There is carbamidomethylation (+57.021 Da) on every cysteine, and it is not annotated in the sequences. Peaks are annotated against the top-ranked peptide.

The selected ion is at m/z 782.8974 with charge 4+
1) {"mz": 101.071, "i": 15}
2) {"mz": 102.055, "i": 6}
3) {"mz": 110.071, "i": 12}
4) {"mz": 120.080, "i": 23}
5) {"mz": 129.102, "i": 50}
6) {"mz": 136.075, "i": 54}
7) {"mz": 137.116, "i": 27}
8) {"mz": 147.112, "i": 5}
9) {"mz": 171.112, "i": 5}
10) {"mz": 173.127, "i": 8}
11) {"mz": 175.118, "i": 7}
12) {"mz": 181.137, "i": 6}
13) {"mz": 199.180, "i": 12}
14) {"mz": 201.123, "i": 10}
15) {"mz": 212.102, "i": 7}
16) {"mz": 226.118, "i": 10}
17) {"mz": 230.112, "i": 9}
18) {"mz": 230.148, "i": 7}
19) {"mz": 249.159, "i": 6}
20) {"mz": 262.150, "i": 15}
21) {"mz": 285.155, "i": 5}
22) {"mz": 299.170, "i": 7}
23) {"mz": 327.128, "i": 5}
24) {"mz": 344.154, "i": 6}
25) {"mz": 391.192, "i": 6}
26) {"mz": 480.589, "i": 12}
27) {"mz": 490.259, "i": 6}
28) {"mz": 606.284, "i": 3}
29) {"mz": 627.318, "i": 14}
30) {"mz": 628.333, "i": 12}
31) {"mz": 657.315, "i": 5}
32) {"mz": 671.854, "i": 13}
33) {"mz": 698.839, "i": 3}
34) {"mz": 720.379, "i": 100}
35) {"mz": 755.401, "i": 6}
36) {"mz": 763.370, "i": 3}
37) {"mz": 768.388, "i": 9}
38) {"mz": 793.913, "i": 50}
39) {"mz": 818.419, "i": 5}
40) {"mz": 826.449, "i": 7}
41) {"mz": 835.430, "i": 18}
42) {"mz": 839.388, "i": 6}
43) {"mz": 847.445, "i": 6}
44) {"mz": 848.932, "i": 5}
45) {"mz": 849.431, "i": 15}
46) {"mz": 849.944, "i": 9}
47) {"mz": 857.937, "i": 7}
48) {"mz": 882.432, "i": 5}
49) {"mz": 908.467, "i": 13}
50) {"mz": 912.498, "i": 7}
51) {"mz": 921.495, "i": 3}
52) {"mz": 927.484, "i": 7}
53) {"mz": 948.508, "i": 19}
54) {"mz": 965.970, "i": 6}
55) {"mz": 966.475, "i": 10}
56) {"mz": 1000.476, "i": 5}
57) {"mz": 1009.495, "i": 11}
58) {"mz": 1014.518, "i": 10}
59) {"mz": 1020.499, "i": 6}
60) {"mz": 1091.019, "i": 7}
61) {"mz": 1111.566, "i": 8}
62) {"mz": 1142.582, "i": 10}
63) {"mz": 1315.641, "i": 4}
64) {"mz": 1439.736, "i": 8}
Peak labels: y1 175.118 | y2 262.150 | y3 391.192 | y4 490.259 | y5 627.318 | y6 755.401 | y7 826.449 | y8 927.484 | y9 1014.518 | y10 1142.582 | y11++ 628.333 | y12++ 671.854 | y13 1439.736 | y13++ 720.379 | y13+++ 480.589 | y14++ 793.913 | y15++ 857.937 | y16++ 908.467 | y17++ 965.970 | y18++ 1009.495 | y19++ 1091.019 | b2 230.148 | b8 835.430 | b9 948.508 | b10 1111.566 | b12++ 657.315 | y15-H2O++ 848.932 | y15-NH3++ 849.431 | y18-H2O++ 1000.476 | b13-H2O++ 698.839 | int. SL-CO 173.127 | int. SL 201.123 | int. TQ-H2O 212.102 | int. PQ 226.118 | int. TQ 230.112 | int. PQGPPE 606.284 | imm Q 101.071 | imm E 102.055 | imm H 110.071 | imm F 120.080 | imm Y 136.075 | y17++ isotope 966.475
Proposed peptide: KTPQGPPEIYSDTQFPSLQSTAKHVESR, 99%
Modifications: none
Precursor mass error: +1.0 ppm
Explained intensity: 74%
Bond coverage: 21 of 27
Source protein: Protein CDV3 homolog (CDV3, Q9UKY7)
Stretches of unproven order: K1-T2, P3-E8

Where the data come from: The biological source of the sample is Homo sapiens. Sample conditions: material: cell lysate; method: SILAC, Q Exactive; silac pair: MCF-10A vs MCF-7. The sample was digested using trypsin. Fragmented by HCD.